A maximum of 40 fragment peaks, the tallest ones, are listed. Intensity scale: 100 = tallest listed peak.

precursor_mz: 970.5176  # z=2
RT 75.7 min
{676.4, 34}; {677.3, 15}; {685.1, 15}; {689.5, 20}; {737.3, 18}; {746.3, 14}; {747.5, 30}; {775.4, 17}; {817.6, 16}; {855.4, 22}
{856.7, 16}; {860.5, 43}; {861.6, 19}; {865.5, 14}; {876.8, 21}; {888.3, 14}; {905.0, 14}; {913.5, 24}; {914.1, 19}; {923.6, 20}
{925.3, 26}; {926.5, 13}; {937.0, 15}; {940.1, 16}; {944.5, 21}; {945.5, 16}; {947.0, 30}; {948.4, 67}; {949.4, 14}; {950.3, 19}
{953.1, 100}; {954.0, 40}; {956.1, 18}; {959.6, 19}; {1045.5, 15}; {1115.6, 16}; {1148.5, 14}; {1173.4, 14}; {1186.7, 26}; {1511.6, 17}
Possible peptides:
#1 QYGFEEAAALLADLSTIK | 90%
Chemical formula: C88H138N20O29
Precursor mass error: +13.8 ppm
Cleavages seen: 5 of 17
Observed mass: 1939.021 Da
Order not fixed by the main ion series: Q1-E6, A8-L10, D13-K18
Peak identities:
676.4 → y6
677.3 → y6 M+1
737.3 → b6-NH3
747.5 → y7
860.5 → y8
861.6 → y8 M+1
950.3 → b9-NH3
1115.6 → y11
1186.7 → y12

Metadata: Sample conditions: organism: Azotobacter chroococcum; strain: NCIMB 8003; material: cells. Cleaved with trypsin. Fragmentation was carried out by CID, with Orbitrap Fusion as the instrument. The fragment scans are low resolution (about ±0.5 m/z).